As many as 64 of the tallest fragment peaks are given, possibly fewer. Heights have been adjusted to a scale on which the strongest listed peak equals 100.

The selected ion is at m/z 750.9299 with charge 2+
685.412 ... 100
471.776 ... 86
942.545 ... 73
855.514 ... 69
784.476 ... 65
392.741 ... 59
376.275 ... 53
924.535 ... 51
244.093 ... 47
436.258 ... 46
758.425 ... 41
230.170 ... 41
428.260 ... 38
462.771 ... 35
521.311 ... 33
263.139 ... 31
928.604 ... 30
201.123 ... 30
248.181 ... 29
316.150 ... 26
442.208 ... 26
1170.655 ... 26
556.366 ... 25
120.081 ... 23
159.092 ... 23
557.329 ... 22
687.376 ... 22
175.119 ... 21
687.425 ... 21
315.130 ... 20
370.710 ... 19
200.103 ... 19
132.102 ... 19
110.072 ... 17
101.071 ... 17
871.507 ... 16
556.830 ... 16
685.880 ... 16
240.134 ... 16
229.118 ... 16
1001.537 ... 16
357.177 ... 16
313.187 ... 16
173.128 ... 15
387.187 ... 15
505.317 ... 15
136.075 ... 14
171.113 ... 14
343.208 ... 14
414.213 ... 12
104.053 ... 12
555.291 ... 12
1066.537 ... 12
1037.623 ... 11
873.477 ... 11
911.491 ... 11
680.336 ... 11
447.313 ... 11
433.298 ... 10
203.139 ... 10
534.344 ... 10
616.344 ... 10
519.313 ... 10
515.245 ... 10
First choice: [TMT6plex]-GLGVEVASLDQAL
Estimated confidence: 0.99
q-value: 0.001
Order taken from the database: G1-V4, L9-D10
Fragment annotation: [(685.412, "b5"), (942.545, "b8"), (855.514, "b7"), (784.476, "b6"), (924.535, "b8-H2O"), (230.170, "intact tag"), (316.150, "SLD internal"), (1170.655, "b10"), (556.366, "b4"), (315.130, "DQA internal"), (132.102, "y1"), (101.071, "imm Q"), (357.177, "LDQ internal"), (313.187, "y3-H2O"), (387.187, "EVAS internal"), (1037.623, "b9-H2O"), (203.139, "y2")]

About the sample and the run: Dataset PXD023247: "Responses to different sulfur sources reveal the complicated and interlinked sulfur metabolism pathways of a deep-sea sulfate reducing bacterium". Species sampled: Oceanidesulfovibrio marinus. The protein sample was treated with trypsin for digestion. The instrument in this experiment was Q Exactive Plus; ions were fragmented by HCD.